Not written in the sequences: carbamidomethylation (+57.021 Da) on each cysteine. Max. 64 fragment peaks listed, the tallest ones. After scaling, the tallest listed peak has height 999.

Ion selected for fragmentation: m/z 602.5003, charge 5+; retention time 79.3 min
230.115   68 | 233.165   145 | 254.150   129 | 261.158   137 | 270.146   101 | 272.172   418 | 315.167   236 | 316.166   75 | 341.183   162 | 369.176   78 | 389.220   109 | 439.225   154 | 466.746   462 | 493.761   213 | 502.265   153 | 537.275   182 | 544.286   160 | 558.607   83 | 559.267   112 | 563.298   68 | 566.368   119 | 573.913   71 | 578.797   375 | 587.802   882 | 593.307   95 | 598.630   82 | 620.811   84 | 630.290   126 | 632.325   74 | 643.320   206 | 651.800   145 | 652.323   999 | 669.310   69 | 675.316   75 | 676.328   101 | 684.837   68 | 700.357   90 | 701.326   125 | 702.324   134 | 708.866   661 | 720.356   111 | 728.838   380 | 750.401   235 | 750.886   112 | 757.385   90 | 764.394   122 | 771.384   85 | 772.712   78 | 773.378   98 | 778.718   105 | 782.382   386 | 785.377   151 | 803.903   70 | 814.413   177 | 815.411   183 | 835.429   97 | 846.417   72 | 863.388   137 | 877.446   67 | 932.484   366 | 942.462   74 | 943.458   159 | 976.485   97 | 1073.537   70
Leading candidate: REDLEDTRGTEPGLAQDAAVHIDETAAK
ID confidence: 0.90
PTMs: none
Elemental formula: C124H202N38O49
Precursor error: +5.6 ppm
Matched intensity: 11%
Cleavages seen: 7 of 27
Protein: Serine/arginine (SR)-type shuttling mRNA binding protein GBP2 (GBP2, P25555)
Residues: 309-336
Species: Saccharomyces cerevisiae
Measured neutral mass: 3007.465 Da
Annotation:
  563.298 y11++
  620.811 y12++
  684.837 y13++
  720.356 y14++
  537.275 y16+++
  651.800 b11++
  728.838 b13++
  785.377 b14++
  676.328 y13-NH3++

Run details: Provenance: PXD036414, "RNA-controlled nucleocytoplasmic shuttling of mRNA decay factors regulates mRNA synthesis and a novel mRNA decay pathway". Sample organism: Saccharomyces cerevisiae. FLAG-tagged Xrn1 interactome affinity purified from yeast, separated by SDS-PAGE, in-gel trypsin digestion, LC-MS/MS on Q Exactive. Sample details: treatment: anti-FLAG pull-down (bait Xrn1-FLAG); extract: SDS-PAGE in-gel tryptic digest. The protease used was trypsin. Note that the data were acquired on Q Exactive with HCD fragmentation.